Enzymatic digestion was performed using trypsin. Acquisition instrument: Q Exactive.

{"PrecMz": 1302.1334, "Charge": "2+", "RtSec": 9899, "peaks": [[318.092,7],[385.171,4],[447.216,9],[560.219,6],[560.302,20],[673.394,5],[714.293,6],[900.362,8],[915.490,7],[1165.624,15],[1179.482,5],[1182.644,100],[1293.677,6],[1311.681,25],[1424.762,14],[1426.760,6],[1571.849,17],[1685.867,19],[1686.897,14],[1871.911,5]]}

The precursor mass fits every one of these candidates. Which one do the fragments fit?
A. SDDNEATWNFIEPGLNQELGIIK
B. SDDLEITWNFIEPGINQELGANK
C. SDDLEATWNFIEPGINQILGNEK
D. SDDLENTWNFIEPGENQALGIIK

SDDLEATWNFIEPGINQILGNEK, labeled C. Matching the b and y ions to the spectrum gives 1 for A, 2 for B, 12 for C and 2 for D.

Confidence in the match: 99%
Ion assignments: 318.092 -> b3+, 447.216 -> y4+, 560.219 -> b5+, 560.302 -> y5+, 673.394 -> y6+, 714.293 -> b7-H2O+, 900.362 -> b8-H2O+, 915.490 -> y8+, 1165.624 -> y11-NH3+, 1179.482 -> b10+, 1182.644 -> y11+, 1293.677 -> y12-H2O+, 1311.681 -> y12+, 1424.762 -> y13+, 1571.849 -> y14+, 1685.867 -> y15+